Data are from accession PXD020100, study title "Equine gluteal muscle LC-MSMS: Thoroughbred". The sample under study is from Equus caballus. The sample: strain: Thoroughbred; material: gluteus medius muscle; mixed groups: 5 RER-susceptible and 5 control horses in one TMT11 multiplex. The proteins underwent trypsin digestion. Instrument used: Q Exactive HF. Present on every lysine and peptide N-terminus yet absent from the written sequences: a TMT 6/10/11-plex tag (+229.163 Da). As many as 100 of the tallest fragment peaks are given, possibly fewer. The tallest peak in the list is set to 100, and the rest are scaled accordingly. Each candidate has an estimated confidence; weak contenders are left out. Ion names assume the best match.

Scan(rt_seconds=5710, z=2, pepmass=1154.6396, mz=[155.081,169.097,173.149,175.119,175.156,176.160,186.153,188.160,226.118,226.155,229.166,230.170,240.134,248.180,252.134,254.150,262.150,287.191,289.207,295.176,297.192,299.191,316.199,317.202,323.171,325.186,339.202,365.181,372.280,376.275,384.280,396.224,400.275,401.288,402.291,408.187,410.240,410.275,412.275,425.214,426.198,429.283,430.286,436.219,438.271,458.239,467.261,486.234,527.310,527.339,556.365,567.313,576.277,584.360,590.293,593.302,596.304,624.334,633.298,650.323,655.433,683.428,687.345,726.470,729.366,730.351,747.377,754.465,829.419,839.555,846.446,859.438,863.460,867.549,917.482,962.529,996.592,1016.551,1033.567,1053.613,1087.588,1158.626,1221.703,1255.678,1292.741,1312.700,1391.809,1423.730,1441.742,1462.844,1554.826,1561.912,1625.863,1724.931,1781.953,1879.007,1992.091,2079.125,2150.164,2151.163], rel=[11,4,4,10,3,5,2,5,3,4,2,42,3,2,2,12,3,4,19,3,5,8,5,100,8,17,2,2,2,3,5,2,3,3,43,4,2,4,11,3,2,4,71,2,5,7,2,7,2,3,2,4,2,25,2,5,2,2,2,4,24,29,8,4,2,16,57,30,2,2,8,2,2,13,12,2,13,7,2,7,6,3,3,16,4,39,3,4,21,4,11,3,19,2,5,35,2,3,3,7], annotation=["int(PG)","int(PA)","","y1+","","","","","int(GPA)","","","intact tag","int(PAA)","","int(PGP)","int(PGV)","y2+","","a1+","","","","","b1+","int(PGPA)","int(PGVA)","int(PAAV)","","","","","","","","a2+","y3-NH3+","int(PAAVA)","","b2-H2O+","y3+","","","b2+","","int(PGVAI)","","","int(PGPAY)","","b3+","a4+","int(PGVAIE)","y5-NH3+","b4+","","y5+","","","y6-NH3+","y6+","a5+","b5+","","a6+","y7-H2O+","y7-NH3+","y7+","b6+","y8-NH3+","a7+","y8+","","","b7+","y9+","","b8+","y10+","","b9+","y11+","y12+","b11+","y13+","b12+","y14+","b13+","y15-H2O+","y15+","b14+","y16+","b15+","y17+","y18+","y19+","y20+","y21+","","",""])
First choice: SLPGVAIEGPAAVAVPGPAYSR
Probability: 99%
PTMs: only the fixed ones
Formula: C102[13C]4H171N26[15N]O30
Bonds covered: 20 of 21
Taxon: Equus caballus
Neutral mass: 2307.265 Da